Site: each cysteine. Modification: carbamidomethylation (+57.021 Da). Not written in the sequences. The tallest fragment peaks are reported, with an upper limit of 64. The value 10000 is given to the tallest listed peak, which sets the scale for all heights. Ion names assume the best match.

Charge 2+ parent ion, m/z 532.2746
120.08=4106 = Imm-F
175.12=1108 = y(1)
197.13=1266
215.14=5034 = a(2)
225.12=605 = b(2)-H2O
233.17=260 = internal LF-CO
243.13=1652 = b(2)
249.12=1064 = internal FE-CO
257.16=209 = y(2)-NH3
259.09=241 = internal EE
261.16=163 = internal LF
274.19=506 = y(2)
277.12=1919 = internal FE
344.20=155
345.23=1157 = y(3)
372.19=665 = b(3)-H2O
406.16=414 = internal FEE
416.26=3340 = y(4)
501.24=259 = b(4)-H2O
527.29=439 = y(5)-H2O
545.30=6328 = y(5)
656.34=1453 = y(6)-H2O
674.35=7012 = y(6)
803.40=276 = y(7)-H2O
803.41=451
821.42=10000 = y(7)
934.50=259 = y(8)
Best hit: ELFEEAAVR, probability 99%
Mass error: +0.1 ppm
Intensity explained: 96%
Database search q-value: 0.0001
Species: Trichoplusia ni
Precursor neutral mass: 1062.535 Da

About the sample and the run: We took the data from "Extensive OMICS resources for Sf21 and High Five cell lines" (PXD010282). Species listed for the study: Spodoptera frugiperda and Trichoplusia ni. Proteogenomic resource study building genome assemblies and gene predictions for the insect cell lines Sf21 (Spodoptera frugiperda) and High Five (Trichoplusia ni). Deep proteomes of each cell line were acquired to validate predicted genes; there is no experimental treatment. Sample details: strain: High Five; material: cells; extract: tryptic peptides, high pH reversed-phase prefractionated; method: MaxQuant Andromeda peak list, HCD FTMS. Proteolysis was carried out with trypsin. Fragments with a clear isotope pattern were recalculated as singly charged ions.